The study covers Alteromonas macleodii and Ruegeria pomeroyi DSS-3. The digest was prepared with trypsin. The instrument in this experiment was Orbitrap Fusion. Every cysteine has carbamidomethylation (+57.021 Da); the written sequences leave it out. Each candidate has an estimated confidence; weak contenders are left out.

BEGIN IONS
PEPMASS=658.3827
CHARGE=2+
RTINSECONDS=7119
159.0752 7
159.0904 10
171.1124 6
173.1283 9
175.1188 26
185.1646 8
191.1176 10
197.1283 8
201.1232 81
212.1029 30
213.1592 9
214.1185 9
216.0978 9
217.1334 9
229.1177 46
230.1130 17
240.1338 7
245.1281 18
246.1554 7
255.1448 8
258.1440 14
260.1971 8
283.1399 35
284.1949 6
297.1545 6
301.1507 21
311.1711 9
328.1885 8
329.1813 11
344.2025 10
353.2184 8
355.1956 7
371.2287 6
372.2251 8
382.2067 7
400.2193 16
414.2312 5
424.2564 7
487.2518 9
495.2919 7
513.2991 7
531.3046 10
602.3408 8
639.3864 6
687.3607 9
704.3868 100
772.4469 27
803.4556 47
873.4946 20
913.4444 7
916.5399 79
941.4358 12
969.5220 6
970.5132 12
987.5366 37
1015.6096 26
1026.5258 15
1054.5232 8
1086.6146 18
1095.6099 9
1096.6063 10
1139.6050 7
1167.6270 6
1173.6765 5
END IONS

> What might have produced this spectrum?
AASAVLVPFVWR
Reliability: near certain, 99%

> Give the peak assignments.
704.39	y5
916.54	y7
803.46	y6
283.14	b4-18
212.10	b3-18
175.12	y1
1015.61	y8
301.15	b4
245.13	internal PF
230.11	b3
400.22	b5
258.14	internal SAV
329.18	internal ASAV
159.09	imm. W
217.13	internal PF-28
687.36	y5-17
213.16	internal VL
372.23	a5
185.16	internal VL-28
197.13	internal VP
159.08	internal AS
382.21	b5-18
240.13	internal SAV-18
495.29	b6-18
513.30	b6
284.19	internal AVL
371.23	internal SAVL
171.11	internal AV
1173.68	y10
Apparently also in the isolation window: DIVNTLGAWVAR, 2+, precursor 657.86. Ions: b2 229.12, y2 246.16, b3 328.19, y4 531.30, y5 602.34, y7 772.45, y8 873.49, y9 987.54